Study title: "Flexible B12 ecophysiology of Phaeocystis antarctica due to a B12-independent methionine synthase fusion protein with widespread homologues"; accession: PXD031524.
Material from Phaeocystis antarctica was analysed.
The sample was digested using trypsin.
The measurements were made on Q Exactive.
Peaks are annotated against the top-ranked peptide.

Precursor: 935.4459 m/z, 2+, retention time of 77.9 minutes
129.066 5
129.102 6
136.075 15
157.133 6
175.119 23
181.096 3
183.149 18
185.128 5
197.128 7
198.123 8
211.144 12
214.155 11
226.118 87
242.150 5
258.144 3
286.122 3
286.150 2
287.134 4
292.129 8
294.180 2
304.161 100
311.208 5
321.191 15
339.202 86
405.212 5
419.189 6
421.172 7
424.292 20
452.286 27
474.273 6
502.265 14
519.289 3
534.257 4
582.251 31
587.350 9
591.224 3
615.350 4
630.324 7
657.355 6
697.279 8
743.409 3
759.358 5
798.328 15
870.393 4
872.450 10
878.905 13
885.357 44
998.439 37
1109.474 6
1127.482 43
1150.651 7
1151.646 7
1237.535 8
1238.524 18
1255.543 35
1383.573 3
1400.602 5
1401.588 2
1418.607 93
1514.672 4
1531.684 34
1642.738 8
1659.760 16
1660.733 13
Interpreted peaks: y1 +R 175.119, y2 +E 304.161, y3 +D 419.189, y4 +Y 582.251, y5 +D 697.279, y6 +T 798.328, y7 +S 885.357, y8 +L 998.439, y9 +E 1127.482, y10 +Q 1255.543, y11 +Y 1418.607, y12 +I 1531.684, y13 +Q 1659.760, y14²⁺ +P 878.905, b2 +LP 211.144, b3 +Q 339.202, b4 +I 452.286, b5 +Y 615.350, b6 +Q 743.409, b7 +E 872.450, y2-H2O 286.150, y2-NH3 287.134, y9-H2O 1109.474, y10-H2O 1237.535, y10-NH3 1238.524, y11-H2O 1400.602, y11-NH3 1401.588, y12-NH3 1514.672, y14-NH3²⁺ 870.393, b3-H2O 321.191, a2 183.149, a3 311.208, a4 424.292, internal PQ-CO 198.123, internal QI-CO 214.155, internal PQ 226.118, internal QI 242.150, internal YQ 292.129, internal QIY 405.212, internal YQE 421.172, internal PQIY 502.265, internal IYQE 534.257, internal PQIYQ 630.324, immonium Y 136.075
Potential peptides:
1. LPQIYQELSTDYDER - confident, 99%
Formula: C82H124N20O30
Calculated monoisotopic mass: 1868.8792 Da
Intensity explained: 90%
Neutral mass: 1868.877 Da